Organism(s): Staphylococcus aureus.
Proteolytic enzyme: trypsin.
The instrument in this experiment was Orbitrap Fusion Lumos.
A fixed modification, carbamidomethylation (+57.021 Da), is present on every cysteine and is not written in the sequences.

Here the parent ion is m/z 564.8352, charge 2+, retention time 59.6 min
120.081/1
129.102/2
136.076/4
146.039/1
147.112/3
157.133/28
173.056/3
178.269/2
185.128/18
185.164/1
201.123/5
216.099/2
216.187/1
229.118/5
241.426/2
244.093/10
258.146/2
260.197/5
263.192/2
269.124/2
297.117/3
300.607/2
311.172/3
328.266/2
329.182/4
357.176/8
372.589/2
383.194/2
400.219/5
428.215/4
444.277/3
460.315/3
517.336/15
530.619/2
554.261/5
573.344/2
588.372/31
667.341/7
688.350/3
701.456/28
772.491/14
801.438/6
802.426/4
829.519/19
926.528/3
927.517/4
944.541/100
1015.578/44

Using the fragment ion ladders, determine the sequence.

Given a precursor m/z of 564.8352 and a charge of 2+, the neutral mass equals 1127.656 Da.

y series, C-terminal residue first, counted from water plus a proton (19.018):
y1 147.112: +128.094 = K
y2 260.197: +113.085 = L/I
y4 460.315: +200.118 = a gap that fits L/I + S, or T + V (order open)
y5 517.336: +57.021 = G
y6 588.372: +71.036 = A
y7 701.456: +113.084 = L/I
y8 772.491: +71.035 = A
y9 829.519: +57.028 = G
y10 944.541: +115.022 = maybe D
y11 1015.578: +71.037 = A
Spacing between the final y ion and MH+: 113.09 = L/I

b series read N-terminus first; origin at a proton (1.007):
b2 185.128: +184.121 = a gap that fits A + L/I (order open)
b4 357.176: +172.048 = a gap that fits D + G (order open)
b5 428.215: +71.039 = A

The steps fix LA<gap 115.022>GALAG<gap 200.118>LK, where a mass stands for residues that they leave open. Read L as L or I.

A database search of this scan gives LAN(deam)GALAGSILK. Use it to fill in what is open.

Gap 115.022 -> N(deam) (115.027)
Gap 200.118 -> SI (200.116)
The peptide's calculated mass is 1127.655 Da.

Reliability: 0.99
Annotation: y1 (147.112) | y2 (260.197) | y4 (460.315) | y5 (517.336) | y6 (588.372) | y7 (701.456) | y8 (772.491) | y9 (829.519) | y10 (944.541) | y11 (1015.578) | b2 (185.128) | b4 (357.176) | b5 (428.215) | y1-H2O (129.102) | y10-H2O (926.528) | y10-NH3 (927.517) | a2 (157.133) | a4 (329.182) | a5 (400.219) | int N(deam)G (173.056) | int SI (201.123) | int AGS (216.099) | int AN(deam)G (244.093) | int GSI (258.146)